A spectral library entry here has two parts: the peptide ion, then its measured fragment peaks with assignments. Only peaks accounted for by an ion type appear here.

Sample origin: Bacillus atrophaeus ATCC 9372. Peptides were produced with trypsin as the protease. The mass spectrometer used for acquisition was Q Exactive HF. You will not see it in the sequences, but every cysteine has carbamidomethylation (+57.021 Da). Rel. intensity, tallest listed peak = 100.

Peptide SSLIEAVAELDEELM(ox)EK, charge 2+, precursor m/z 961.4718
1222.55 100 "y(10)" | 270.14 52 "b(3)-H2O" |
1151.52 46 "y(9)" | 1158.55 43 "y(10)-CH4SO" |
288.15 38 "b(3)" | 1392.65 38 "y(12)" |
1521.69 35 "y(13)" | 1321.62 34 "y(11)" |
1022.47 32 "y(8)" | 909.38 30 "y(7)" |
423.19 30 "y(3)" | 601.31 26 "b(6)" |
536.27 25 "y(4)" | 794.36 24 "y(6)" |
583.31 21 "b(6)-H2O" | 1087.51 21 "y(9)-CH4SO" |
401.24 17 "b(4)" | 665.31 15 "y(5)" |
845.38 14 "y(7)-CH4SO" | 314.17 14 "int(IEA)" |
700.39 12 "b(7)" | 227.17 12 "int(LI)" |
512.27 11 "b(5)-H2O" | 1257.61 11 "b(12)" |
1457.69 10 "y(13)-CH4SO" | 201.12 10 "int(SL)" |
199.18 9 "int(LI-CO)" | 314.21 8 "int(SLI)" |
243.13 8 "int(IE)" | 1204.55 8 "y(10)-H2O" |
753.41 7 "b(8)-H2O" | 147.11 7 "y(1)" |
900.47 7 "b(9)" | 530.28 7 "b(5)" |
201.09 7 "int(EA)" | 682.38 7 "b(7)-H2O" |
276.15 6 "y(2)" | 413.24 6 "int(IEAV)" |
730.36 6 "y(6)-CH4SO" | 215.14 6 "int(IE-CO)" |
258.14 5 "y(2)-H2O" | 427.25 5 "int(LIEA)" |
356.22 5 "int(LIE)"
Match probability: 99%